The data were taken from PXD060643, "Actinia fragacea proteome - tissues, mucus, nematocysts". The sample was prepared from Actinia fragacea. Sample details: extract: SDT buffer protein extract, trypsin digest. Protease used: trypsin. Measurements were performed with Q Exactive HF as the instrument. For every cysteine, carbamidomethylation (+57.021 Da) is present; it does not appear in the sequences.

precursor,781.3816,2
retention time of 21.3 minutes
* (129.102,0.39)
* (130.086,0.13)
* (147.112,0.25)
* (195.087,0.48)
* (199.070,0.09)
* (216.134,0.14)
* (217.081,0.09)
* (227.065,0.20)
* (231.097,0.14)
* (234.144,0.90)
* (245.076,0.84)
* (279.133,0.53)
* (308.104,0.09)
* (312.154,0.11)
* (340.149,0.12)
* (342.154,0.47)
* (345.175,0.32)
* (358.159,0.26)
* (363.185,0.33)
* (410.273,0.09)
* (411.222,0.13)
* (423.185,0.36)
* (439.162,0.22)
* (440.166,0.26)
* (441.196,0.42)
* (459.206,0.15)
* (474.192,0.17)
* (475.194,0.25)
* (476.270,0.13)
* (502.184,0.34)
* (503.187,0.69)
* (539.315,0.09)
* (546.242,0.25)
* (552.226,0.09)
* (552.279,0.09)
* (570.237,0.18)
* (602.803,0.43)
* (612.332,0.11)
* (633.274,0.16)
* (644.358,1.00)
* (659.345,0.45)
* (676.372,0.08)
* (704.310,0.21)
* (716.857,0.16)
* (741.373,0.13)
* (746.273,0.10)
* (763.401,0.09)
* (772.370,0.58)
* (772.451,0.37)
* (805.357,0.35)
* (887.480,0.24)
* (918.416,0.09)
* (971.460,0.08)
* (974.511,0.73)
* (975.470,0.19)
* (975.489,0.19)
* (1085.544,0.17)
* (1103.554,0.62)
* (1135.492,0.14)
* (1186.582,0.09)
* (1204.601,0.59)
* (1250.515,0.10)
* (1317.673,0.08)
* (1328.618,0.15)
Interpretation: EDLTESDKPAIESK, 0.99
Modifications: none; Calculated monoisotopic mass: 1560.7519 Da; Backbone bonds with an ion: 12 of 13; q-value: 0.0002; Measured neutral mass: 1560.749 Da; Stretches of unproven order: P9-A10
Fragment assignments: y1 = 147.112 | y2 = 234.144 | y3 = 363.185 | y4 = 476.270 | y6 = 644.358 | y7 = 772.451 | y8 = 887.480 | y9 = 974.511 | y10 = 1103.554 | y10^2 = 552.279 | y11 = 1204.601 | y11^2 = 602.803 | y12 = 1317.673 | y12^2 = 659.345 | y13^2 = 716.857 | b2 = 245.076 | b3 = 358.159 | b4 = 459.206 | b12 = 1328.618 | y1-18 = 129.102 | y1-17 = 130.086 | y2-18 = 216.134 | y3-18 = 345.175 | y10-18 = 1085.544 | y11-18 = 1186.582 | b2-18 = 227.065 | b3-18 = 340.149 | b4-18 = 441.196 | b5-18 = 570.237 | a2 = 217.081 | prec-18^2 = 772.370 | int TE = 231.097 | int KPAI = 410.273 | int PAIE = 411.222